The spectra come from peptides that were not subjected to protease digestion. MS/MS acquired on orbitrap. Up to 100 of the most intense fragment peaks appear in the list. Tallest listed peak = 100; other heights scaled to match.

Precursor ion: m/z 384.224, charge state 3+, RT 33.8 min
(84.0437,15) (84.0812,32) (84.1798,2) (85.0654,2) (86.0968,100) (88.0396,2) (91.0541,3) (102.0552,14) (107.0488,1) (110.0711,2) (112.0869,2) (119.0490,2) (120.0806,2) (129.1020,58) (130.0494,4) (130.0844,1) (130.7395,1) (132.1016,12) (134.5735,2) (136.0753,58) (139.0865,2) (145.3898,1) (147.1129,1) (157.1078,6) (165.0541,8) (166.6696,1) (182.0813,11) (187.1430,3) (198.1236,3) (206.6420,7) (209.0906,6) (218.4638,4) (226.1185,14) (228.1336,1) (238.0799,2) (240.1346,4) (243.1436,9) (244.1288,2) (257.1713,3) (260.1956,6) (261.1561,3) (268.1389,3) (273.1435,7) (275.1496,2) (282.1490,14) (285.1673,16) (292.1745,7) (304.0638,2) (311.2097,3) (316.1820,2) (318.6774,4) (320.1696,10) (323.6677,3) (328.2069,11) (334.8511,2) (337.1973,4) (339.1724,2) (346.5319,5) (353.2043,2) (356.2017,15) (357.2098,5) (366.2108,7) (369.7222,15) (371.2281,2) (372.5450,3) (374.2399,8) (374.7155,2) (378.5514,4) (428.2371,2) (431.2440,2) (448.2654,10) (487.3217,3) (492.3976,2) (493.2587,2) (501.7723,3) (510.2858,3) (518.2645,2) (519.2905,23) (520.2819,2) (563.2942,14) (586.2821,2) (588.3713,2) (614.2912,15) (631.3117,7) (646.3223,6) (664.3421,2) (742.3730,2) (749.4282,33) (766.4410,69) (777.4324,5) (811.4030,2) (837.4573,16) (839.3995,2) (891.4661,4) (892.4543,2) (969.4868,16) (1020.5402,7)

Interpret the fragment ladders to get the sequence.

Precursor: m/z 384.224; charge: 3+; neutral mass: 1149.650 Da.

y ions in order from the C-terminus, measured from water plus a proton (19.018):
y1 132.1016: +113.0838 = L/I
y2 260.1956: +128.0940 = K
y3 374.2399: +114.0443 = N
y4 487.3217: +113.0818 = L/I
y5 588.3713: +101.0496 = T
Going from the last y ion to the whole peptide (MH+): 562.29 = a gap, not read here

b ions: N-terminus first, starting mass one proton (1.007):
b2 320.1696: +319.1623 = possibly R + Y
b3 448.2654: +128.0958 = K
b4 563.2942: +115.0288 = D
b5 664.3421: +101.0479 = T
b6 777.4324: +113.0903 = L/I
b7 891.4661: +114.0337 = N
From the final b ion to the whole peptide (MH+ minus water): 241.18 = possibly K + L/I

These singly charged ions give only part of the sequence: <gap 319.1623>KDTLNKL. Any L could be I.

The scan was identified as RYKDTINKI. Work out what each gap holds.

319.1623: RY, 319.164 by calculation
The whole peptide comes to 1149.651 Da, against 1149.650 measured.

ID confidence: 99%
Annotated peaks: Imm-K-NH3 = 84.08 | Imm-L/I = 86.10 | Imm-D = 88.04 | Imm-R-NH3 = 112.09 | y1 = 132.10 | Imm-Y = 136.08 | y2 = 260.20 | b4-H2O++ = 273.14 | b4++ = 282.15 | a2 = 292.17 | b2 = 320.17 | b5-H2O++ = 323.67 | y3-NH3 = 357.21 | y3 = 374.24 | p-NH3+++ = 378.55 | b3-NH3 = 431.24 | b3 = 448.27 | y4 = 487.32 | b8-NH3++ = 501.77 | b8++ = 510.29 | b4 = 563.29 | y5 = 588.37 | b5-H2O = 646.32 | b5 = 664.34 | a6 = 749.43 | b6 = 777.43 | b7 = 891.47